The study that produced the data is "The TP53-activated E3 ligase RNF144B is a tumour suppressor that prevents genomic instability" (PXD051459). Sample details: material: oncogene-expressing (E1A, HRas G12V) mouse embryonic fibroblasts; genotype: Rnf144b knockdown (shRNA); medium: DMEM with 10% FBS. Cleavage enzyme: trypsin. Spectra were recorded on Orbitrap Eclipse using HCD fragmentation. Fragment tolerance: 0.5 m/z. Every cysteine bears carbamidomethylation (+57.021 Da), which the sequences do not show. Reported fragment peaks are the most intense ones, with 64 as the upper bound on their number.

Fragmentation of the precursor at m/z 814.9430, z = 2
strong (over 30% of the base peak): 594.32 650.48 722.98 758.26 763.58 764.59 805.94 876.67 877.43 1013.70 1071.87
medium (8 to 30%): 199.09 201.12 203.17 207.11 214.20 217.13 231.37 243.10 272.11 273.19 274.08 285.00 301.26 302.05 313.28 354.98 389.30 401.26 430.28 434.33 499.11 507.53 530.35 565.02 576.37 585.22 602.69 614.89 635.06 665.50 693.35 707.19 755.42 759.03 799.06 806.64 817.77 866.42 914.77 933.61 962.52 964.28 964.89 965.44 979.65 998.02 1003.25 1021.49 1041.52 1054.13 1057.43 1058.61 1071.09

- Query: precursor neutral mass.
  1627.871 Da, which is the difference m/z − 1.00728 multiplied by 2.

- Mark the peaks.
  y5 650.48, y6 +I 763.58, y7 +L 876.67, y8 +H 1013.70, y8 2+ 507.53, y12 2+ 722.98, b4 401.26, b9 979.65, p-H2O 2+ 805.94, y6 13C 764.59

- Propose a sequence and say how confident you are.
  IASEQSHLISQLFR (confident, 99%)

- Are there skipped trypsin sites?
  No, none.